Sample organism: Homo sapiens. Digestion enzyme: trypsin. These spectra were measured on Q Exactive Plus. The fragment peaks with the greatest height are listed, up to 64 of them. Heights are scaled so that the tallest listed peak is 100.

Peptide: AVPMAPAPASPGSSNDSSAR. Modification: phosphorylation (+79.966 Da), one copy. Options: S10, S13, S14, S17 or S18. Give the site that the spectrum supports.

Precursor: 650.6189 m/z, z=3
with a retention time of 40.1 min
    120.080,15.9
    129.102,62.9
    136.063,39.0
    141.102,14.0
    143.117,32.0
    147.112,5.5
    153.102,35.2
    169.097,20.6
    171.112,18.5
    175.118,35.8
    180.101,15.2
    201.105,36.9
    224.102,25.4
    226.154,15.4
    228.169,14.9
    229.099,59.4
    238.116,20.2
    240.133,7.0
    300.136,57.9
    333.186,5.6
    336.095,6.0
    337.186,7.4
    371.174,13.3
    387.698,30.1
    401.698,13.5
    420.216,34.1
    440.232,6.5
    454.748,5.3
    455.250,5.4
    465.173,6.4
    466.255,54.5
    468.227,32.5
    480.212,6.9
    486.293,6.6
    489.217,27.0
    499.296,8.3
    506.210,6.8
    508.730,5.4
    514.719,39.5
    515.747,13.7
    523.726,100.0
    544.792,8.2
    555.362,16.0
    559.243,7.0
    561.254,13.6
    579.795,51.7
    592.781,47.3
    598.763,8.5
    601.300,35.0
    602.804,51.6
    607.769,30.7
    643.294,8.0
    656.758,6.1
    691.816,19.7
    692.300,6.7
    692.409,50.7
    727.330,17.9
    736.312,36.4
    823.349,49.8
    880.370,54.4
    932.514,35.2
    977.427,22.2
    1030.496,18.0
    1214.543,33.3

AVPMAPAPAS[Phospho]PGSSNDSSAR, modified at S10. What is seen for y10^2+ at 489.217, y8 at 823.349 and y9 at 880.370 fits S10 and does not fit S13. Agreement with y7 at 736.312, y8 at 823.349 and y9 at 880.370 is found for S10 but not for S14. y7 at 736.312, y8 at 823.349 and y9 at 880.370 can be matched with the modification on S10, but not with it on S17.

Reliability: 0.99
Explained peaks:
143.12 a2
153.10 b2-H2O
171.11 b2
175.12 y1
240.13 int APA
300.14 int PMA
333.19 y3
336.10 int PAS[Phospho]
337.19 int APAP
371.17 int MAPA
420.22 y4
468.23 int PMAPA
480.21 y10-H2O^2+
489.22 y10^2+
523.73 y11-H3PO4^2+
559.24 y12-H3PO4^2+
607.77 y13-H3PO4^2+
643.29 y14-H3PO4^2+
656.76 y13^2+
691.82 y15-H3PO4^2+
727.33 y16-H3PO4^2+
736.31 y7
823.35 y8
880.37 y9
977.43 y10
1214.54 b13